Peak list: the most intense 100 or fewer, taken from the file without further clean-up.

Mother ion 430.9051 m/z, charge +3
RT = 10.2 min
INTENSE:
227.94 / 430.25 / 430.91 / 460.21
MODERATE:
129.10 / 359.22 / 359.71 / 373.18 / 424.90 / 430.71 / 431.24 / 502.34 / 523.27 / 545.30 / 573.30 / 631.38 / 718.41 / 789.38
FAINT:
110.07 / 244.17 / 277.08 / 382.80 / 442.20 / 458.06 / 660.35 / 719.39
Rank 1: RSESLSEKQVK, 99%
Molecular formula: C53H95N17O20 | Theoretical neutral mass: 1289.6939 Da | Precursor error: -0.4 ppm | Explained intensity: 55% | Bond coverage: 6 of 10 | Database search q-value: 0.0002 | Precursor neutral mass: 1289.693 Da
Annotated peaks: 460.21 b4, 430.91 precursor³⁺, 431.24 precursor³⁺+i, 129.10 y1-H2O, 718.41 y6, 573.30 b5, 373.18 b3, 523.27 b9²⁺, 631.38 y5, 502.34 y4, 359.71 y6²⁺, 424.90 precursor-H2O³⁺, 789.38 b7, 442.20 b4-H2O

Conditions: Species in the dataset: Mus musculus and Heterocephalus glaber. Digest: trypsin. The peptide ions were fragmented by HCD; the mass spectrometer was Orbitrap Exploris 480.